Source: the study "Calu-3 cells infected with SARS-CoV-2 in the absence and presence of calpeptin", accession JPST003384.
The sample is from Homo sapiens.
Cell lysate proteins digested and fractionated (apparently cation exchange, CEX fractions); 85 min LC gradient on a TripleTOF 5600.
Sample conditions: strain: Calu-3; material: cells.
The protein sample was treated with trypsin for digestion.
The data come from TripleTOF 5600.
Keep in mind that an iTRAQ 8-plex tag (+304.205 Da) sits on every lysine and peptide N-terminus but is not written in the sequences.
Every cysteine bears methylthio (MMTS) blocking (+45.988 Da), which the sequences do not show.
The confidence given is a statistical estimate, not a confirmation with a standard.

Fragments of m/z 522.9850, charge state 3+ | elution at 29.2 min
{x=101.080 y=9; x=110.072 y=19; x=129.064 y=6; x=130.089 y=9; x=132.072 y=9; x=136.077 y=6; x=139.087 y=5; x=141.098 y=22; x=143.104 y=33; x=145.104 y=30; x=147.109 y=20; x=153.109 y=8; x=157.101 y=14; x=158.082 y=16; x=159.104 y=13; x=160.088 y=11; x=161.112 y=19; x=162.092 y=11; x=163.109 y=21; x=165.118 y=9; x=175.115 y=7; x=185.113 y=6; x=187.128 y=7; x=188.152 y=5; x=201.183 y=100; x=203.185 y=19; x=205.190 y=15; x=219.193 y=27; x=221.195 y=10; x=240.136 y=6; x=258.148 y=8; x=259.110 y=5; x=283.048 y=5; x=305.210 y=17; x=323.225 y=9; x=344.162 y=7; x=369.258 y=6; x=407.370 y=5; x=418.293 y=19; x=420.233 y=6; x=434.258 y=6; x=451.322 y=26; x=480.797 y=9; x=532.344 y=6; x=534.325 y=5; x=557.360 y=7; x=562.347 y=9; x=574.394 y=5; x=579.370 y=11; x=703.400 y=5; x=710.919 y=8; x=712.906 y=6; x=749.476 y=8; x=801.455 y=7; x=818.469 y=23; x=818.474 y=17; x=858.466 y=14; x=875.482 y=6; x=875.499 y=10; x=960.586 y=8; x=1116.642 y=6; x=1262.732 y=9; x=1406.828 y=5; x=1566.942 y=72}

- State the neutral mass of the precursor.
  Take the m/z, subtract 1.00728, multiply what remains by 3, and you get 1565.933 Da.

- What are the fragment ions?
  precursor 1566.942; y1 451.322; b4 818.469; b1 418.293; intact tag 305.210; b5-NH3 858.466; y2 579.370; y2-NH3 562.347; y4 749.476; b2-NH3 557.360; b7 1116.642; b5 875.482; b2 574.394

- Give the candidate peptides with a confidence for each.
  LREDGIQK [0.99]

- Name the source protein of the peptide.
  AH receptor-interacting protein (AIP, O00170), residues 8 to 15.